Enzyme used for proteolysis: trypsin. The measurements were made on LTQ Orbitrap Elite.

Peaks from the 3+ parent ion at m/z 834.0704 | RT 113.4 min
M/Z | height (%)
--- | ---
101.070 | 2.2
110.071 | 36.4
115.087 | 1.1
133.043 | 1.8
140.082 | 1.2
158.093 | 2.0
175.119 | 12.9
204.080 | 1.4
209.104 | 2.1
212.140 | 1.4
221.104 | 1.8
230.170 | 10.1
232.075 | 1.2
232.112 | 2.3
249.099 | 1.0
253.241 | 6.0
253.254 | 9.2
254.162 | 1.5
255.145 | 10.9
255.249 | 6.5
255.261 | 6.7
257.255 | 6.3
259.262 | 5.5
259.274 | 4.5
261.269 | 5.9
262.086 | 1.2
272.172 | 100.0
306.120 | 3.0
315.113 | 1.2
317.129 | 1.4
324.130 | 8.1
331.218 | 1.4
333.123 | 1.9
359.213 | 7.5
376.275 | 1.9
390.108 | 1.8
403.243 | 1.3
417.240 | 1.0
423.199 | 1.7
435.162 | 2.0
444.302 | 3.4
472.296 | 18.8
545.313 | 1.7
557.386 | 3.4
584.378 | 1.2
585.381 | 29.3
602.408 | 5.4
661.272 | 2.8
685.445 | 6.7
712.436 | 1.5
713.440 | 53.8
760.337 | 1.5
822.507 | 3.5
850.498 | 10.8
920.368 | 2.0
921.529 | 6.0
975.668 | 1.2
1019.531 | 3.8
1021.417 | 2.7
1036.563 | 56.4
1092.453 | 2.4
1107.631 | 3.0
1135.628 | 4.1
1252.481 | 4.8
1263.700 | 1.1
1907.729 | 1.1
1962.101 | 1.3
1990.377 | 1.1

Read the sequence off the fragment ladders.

For the precursor at m/z 834.0704 in charge state 3+, the neutral mass is 2499.189 Da.

From the C-terminus, the y series, with water plus one proton (19.018) as its origin:
y1 175.119: +156.101 = R
y2 272.172: +97.053 = P
y(n) 661.272: +389.100 = a gap that this step does not resolve
y(n) 760.337: +99.065 = V
y(n) 920.368: +160.031 = C(+57.02)
y(n) 1021.417: +101.049 = T
y(n) 1092.453: +71.036 = A
y(n) 1252.481: +160.028 = C(+57.02)
MH+ minus the last y ion: 1247.72 = a gap that this step does not resolve

Reading from the N-terminal end, the b series starts at a proton (1.007):
b1 359.213: +358.206 = E with the terminal +229.16
b2 472.296: +113.083 = L/I
b3 585.381: +113.085 = L/I
b4 713.440: +128.059 = Q
b5 850.498: +137.058 = H
b6 921.529: +71.031 = A
b7 1036.563: +115.034 = D
b8 1135.628: +99.065 = V

The complement of y 1252.481 lies 113.09 from b 1135.628: L/I

From these steps alone: (+229.16)-ELLQHADVLC(+57.02)ATC(+57.02)V{389.100}PR. Read L as L or I.

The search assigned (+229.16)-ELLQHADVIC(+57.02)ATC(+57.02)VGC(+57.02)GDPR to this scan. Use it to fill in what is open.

389.100 Da is GC(+57.02)GD, whose residues add up to 389.101.
Total: 2499.187 Da calculated, 2499.189 Da from the precursor.

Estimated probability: 0.99
Assignments: y2 272.172, b7 1036.563, b4 713.440, Imm-H 110.071, b3 585.381, b2 472.296, y1 175.119, y2-NH3 255.145, b5 850.498, intact tag 230.170, internal-HAD 324.130, b1 359.213, a4 685.445, b6 921.529, y11 1252.481, b8 1135.628, b7-NH3 1019.531, a5 822.507, a3 557.386, a2 444.302, a8 1107.631, y6 661.272, y9 1021.417, y10 1092.453, Imm-Q 101.070, internal-HA 209.104, y1-NH3 158.093, y8 920.368, internal-C(+57.02)AT 333.123, Imm-C(cam) 133.043, internal-GC(+57.02)GD 390.108, internal-HADV 423.199, y2-H2O 254.162, y7 760.337, a1 331.218, internal-C(+57.02)A-CO 204.080, internal-C(+57.02)VG 317.129, internal-TC(+57.02) 262.086, internal-C(+57.02)A 232.075, internal-C(+57.02)AT-H2O 315.113, b5-NH3(2+) 417.240